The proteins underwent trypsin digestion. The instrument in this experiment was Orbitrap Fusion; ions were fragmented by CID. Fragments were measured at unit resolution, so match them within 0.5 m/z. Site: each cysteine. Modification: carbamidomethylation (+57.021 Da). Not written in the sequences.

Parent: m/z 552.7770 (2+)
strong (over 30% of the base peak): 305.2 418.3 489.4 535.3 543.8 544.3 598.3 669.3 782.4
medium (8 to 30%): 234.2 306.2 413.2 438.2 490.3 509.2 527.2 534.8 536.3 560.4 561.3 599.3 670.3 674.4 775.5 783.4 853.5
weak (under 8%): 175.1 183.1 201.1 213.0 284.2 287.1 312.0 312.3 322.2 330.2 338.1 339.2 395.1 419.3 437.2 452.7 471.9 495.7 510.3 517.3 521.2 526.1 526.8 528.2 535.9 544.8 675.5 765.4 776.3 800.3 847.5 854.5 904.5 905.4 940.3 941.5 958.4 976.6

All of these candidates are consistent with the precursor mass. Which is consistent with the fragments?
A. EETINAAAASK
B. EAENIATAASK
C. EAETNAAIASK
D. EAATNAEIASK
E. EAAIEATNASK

Answer: C
Match counts for b and y ions: 4 for A, 9 for B, 15 for C, 8 for D and 8 for E.

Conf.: 99%
Marked peaks: 183.1 = b_2-H2O | 201.1 = b_2 | 234.2 = y_2 | 287.1 = y_3-H2O | 305.2 = y_3 | 330.2 = b_3 | 413.2 = b_4-H2O | 418.3 = y_4 | 419.3 = y_4 iso1 | 489.4 = y_5 | 490.3 = y_5 iso1 | 527.2 = b_5-H2O | 543.8 = p-H2O 2+ | 560.4 = y_6 | 561.3 = y_6 iso1 | 598.3 = b_6-H2O | 669.3 = b_7-H2O | 674.4 = y_7 | 675.5 = y_7 iso1 | 775.5 = y_8 | 776.3 = y_8 iso1 | 782.4 = b_8-H2O | 800.3 = b_8 | 853.5 = b_9-H2O | 904.5 = y_9